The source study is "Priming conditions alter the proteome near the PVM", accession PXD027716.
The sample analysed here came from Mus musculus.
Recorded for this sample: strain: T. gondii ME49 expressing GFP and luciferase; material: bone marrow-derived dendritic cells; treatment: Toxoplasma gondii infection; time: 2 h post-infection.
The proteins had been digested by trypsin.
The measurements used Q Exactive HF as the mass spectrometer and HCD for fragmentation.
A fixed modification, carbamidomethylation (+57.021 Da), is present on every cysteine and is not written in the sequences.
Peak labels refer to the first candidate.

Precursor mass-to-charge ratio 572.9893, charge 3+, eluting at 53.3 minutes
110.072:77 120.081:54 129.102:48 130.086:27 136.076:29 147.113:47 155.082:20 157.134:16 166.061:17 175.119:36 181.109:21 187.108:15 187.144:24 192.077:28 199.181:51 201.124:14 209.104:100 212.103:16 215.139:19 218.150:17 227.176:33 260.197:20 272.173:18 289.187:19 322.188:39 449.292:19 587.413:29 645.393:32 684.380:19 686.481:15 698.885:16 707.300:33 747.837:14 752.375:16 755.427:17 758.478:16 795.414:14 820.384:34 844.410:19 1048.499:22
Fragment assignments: y1 (147.113), y2 (260.197), y3++ (187.144), y5 (587.413), y6 (686.481), y8++ (449.292), b7 (820.384), y1-H2O (129.102), y1-NH3 (130.086), PEHDLD internal (707.300), immonium H (110.072)
Proposed sequence: IPEHDLDPNVTIILK
Estimated probability: 90%
Runners-up: none found
Mass error: +0.2 ppm | Backbone bonds with an ion: 6 of 14 | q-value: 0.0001 | Observed mass: 1715.946 Da